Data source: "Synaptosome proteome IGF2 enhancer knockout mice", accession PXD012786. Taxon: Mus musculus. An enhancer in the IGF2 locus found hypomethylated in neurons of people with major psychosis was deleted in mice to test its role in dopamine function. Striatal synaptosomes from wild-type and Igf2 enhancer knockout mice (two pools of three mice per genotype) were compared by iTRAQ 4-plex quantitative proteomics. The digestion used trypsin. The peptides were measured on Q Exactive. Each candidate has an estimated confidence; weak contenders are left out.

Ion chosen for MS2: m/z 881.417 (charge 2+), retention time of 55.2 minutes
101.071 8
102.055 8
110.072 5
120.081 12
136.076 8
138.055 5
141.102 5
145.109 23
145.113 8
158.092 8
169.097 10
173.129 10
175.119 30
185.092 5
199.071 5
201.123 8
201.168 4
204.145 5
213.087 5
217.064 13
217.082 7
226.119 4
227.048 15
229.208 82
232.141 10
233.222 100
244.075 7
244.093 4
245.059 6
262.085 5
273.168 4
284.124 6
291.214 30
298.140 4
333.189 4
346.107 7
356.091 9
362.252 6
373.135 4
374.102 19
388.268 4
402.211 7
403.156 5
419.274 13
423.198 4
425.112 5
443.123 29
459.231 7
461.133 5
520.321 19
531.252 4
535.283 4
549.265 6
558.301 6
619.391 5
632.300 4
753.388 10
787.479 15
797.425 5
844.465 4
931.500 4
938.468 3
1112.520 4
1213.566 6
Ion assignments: 175.119: y1 +R, 535.283: y5, 753.388: y7 +AF, 1112.520: y10 +TEE, 1213.566: y11 +T, 232.141: b1 +(+144.10)-S, 333.189: b2 +T, 549.265: b4 +SE, 158.092: y1-NH3, 402.211: b3-H2O, 531.252: b4-H2O, 632.300: b5-H2O, 204.145: a1, 102.055: E immonium, 120.081: F immonium, 145.109: tag ion
Suggested sequence: (+144.10)-STSETTEEAFSSSVR (near certain, 99%)
PTMs: an iTRAQ 4-plex tag on the N-terminus | Molecular formula: C69[13C]3H116N19[15N]O31 | Monoisotopic mass: 1760.8186 Da | Matched intensity: 21% | Backbone bonds with an ion: 7 of 14 | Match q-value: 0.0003 | Neutral mass: 1760.819 Da